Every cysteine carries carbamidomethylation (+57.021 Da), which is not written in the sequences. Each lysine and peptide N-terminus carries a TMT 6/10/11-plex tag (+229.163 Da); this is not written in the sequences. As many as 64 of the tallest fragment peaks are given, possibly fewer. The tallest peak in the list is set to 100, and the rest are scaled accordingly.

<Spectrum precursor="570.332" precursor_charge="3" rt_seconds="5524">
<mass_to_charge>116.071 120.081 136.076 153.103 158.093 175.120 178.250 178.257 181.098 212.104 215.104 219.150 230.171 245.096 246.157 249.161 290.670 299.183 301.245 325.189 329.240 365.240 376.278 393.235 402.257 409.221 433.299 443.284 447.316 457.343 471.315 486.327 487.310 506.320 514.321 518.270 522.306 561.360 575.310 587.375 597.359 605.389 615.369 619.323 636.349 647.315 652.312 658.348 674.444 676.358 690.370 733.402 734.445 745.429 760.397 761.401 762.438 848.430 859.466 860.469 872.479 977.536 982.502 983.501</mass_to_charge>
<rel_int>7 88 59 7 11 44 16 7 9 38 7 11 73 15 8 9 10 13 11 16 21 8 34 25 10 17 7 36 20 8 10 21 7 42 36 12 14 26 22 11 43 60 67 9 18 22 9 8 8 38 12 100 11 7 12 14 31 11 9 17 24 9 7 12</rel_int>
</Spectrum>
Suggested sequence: MVDTPVYLNAK [98%]
Elemental formula: C72[13C]8H131N15[15N]2O21S | Calculated mass: 1707.9635 Da | Explained intensity: 22% | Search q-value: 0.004 | Protein: Citryl-CoA lyase (Dhaf_3086, B8G048) | Location: 269-279 | Observed mass: 1707.974 Da | Residues whose order the peaks leave open: M1-D3, P5-V6
Ion assignments:
  376.278 y1
  447.316 y2
  561.360 y3
  674.444 y4
  575.310 b3
  676.358 b4
  872.479 b6
  658.348 b4-H2O
  136.076 immonium Y
  230.171 intact tag

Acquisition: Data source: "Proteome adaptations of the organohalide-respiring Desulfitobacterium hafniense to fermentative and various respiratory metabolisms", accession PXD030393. Species of origin: Desulfitobacterium hafniense DCB-2. Recorded for this sample: strain: DCB-2; material: cells; extract: OFF-Gel peptide fraction; fraction: 06. Proteins were subjected to digestion with trypsin. Precursors were fragmented using HCD; instrument: Orbitrap Fusion Lumos.